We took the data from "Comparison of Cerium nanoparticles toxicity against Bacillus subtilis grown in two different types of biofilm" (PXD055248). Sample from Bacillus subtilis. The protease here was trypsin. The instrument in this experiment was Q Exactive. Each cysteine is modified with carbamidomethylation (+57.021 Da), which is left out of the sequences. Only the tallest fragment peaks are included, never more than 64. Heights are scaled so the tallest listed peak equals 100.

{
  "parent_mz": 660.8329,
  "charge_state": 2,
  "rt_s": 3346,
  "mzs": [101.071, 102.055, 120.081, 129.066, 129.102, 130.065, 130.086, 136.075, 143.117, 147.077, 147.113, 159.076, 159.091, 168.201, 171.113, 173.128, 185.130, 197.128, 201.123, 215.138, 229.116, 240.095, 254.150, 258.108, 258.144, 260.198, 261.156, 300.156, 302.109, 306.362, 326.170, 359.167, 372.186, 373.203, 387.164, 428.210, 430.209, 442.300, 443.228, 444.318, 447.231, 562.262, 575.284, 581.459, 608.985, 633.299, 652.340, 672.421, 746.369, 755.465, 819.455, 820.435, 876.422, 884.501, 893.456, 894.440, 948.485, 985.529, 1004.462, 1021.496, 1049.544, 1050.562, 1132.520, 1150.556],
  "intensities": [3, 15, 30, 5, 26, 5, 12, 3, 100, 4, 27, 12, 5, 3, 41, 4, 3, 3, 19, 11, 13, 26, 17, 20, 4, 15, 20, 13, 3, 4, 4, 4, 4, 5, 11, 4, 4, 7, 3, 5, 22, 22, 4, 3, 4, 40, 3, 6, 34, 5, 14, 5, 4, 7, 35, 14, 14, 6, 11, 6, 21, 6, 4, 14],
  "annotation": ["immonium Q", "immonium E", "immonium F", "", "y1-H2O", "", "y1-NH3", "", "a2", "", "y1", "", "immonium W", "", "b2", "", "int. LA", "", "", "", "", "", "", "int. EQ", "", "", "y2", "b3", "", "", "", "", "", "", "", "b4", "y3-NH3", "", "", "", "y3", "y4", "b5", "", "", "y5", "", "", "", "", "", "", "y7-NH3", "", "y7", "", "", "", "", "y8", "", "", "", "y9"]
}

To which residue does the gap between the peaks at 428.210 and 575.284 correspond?
That is a gap of 147.074, so it matches phenylalanine (F) (residue mass 147.068).

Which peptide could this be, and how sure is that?
GIEQFLADWNK
Match probability: 0.99

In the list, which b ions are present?
b2, b3, b4 and b5.

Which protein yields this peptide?
Transaldolase (tal, P19669), residues 202 to 212.

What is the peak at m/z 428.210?
The ion observed at m/z 428.210 is b4. It represents the first 4 residues (GIEQ), charge 1+.

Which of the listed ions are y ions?
y1, y2, y3, y4, y5, y7, y8 and y9.